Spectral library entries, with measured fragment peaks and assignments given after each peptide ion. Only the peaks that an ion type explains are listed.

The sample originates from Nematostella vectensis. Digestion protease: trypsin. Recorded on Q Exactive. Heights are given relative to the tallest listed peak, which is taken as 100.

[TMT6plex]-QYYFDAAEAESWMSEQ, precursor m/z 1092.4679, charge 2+
101.071=4.8 <Q immonium>
102.055=17.7 <E immonium>
104.053=4.1 <M immonium>
120.081=11.2 <F immonium>
136.075=4.9 <Y immonium>
143.081=3.7 <AA internal>
159.091=100.0 <W immonium>
173.092=5.1 <AE-CO internal>
183.076=6.6 <AE-H2O internal>
199.071=7.0 <ES-H2O internal>
201.087=35.9 <AE internal>
217.081=6.9 <ES internal>
230.170=13.8 <whole tag>
246.123=7.0 <SW-CO internal>
258.108=9.9 <y_2-H2O>
263.102=16.7 <FD internal>
272.123=9.0 <AAE internal>
274.118=11.7 <SW internal>
330.232=3.7 <a_1>
334.139=5.7 <FDA internal>
358.228=16.6 <b_1>
521.291=17.8 <b_2>
684.354=40.0 <b_3>
831.422=23.6 <b_4>
946.449=79.6 <b_5>
1017.486=86.2 <b_6>
1088.523=60.2 <b_7>
1217.565=42.7 <b_8>
1288.603=20.2 <b_9>
1417.643=13.3 <b_10>
1486.668=14.6 <b_11-H2O>
1504.675=13.7 <b_11>
1672.750=6.0 <b_12-H2O>
Probability correct: 90%

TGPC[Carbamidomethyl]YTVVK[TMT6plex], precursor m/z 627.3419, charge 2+
133.043=13.5 <C(cam) immonium>
136.075=8.9 <Y immonium>
155.081=7.9 <GP internal>
159.076=4.2 <b_2>
230.095=35.1 <PC[Carbamidomethyl]-CO internal>
230.170=30.6 <whole tag>
238.118=8.6 <b_3-H2O>
256.128=8.9 <b_3>
258.090=53.4 <PC[Carbamidomethyl] internal>
296.105=9.7 <C[Carbamidomethyl]Y-CO internal>
315.111=16.5 <GPC[Carbamidomethyl] internal>
324.100=4.4 <C[Carbamidomethyl]Y internal>
376.275=73.7 <y_1>
388.164=7.6 <a_4>
398.148=4.3 <b_4-H2O>
407.137=4.3 <C[Carbamidomethyl]YT-H2O internal>
416.159=7.4 <b_4>
421.153=11.4 <PC[Carbamidomethyl]Y internal>
425.148=4.9 <C[Carbamidomethyl]YT internal>
475.343=100.0 <y_2>
522.200=5.2 <PC[Carbamidomethyl]YT internal>
539.300=3.9 <y_7-H2O^2>
551.226=4.1 <a_5>
561.212=3.1 <b_5-H2O>
574.411=54.3 <y_3>
579.222=2.5 <b_5>
657.448=4.3 <y_4-H2O>
675.458=91.8 <y_4>
820.510=6.7 <y_5-H2O>
838.521=55.9 <y_5>
980.540=6.2 <y_6-H2O>
998.551=17.4 <y_6>
1095.604=6.4 <y_7>
Probability correct: 99%

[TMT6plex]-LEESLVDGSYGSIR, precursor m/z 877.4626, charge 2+
112.087=7.1 <R-NH3 immonium>
136.075=24.7 <Y immonium>
158.092=6.8 <y_1-NH3>
173.128=5.4 <SL-CO internal>
175.119=66.5 <y_1>
201.123=5.1 <SL internal>
230.170=77.3 <whole tag>
271.176=10.7 <y_2-NH3>
288.203=7.1 <y_2>
315.259=19.8 <a_1>
330.165=7.0 <ESL internal>
343.253=26.4 <b_1>
432.257=7.6 <y_4>
444.302=7.2 <a_2>
472.296=23.3 <b_2>
573.343=5.7 <a_3>
578.292=6.2 <y_5-NH3>
601.338=13.8 <b_3>
688.371=17.7 <b_4>
721.361=5.9 <y_7-H2O>
739.371=100.0 <y_7>
773.458=4.9 <a_5>
801.452=24.6 <b_5>
854.396=6.9 <y_8>
900.519=18.8 <b_6>
953.465=7.8 <y_9>
1015.550=41.8 <b_7>
1066.546=5.1 <y_10>
1072.569=4.8 <b_8>
1141.589=4.6 <b_9-H2O>
1153.583=17.9 <y_11>
1159.603=9.7 <b_9>
1282.625=14.8 <y_12>
1411.663=18.7 <y_13>
1466.705=5.0 <b_12>
Probability correct: 99%

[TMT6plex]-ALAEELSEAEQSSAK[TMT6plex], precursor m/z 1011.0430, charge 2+
230.169=100.0 <whole tag>
273.211=27.4 <a_1>
301.206=46.7 <b_1>
376.274=40.4 <y_1>
386.295=8.5 <a_2>
414.290=42.8 <b_2>
447.311=18.6 <y_2>
485.327=27.3 <b_3>
534.343=20.0 <y_3>
614.369=34.1 <b_4>
621.375=24.7 <y_4>
715.417=8.5 <a_5>
743.410=51.2 <b_5>
749.433=20.8 <y_5>
856.494=29.8 <b_6>
878.474=17.1 <y_6>
943.525=16.1 <b_7>
949.511=28.4 <y_7>
1054.560=5.7 <b_8-H2O>
1072.568=19.7 <b_8>
1078.553=11.8 <y_8>
1143.603=16.4 <b_9>
1165.584=30.4 <y_9>
1272.646=18.9 <b_10>
1278.668=20.6 <y_10>
1400.694=8.9 <b_11>
1407.709=12.4 <y_11>
1536.752=10.9 <y_12>
1607.794=14.1 <y_13>
1720.876=13.0 <y_14>
Probability correct: 99%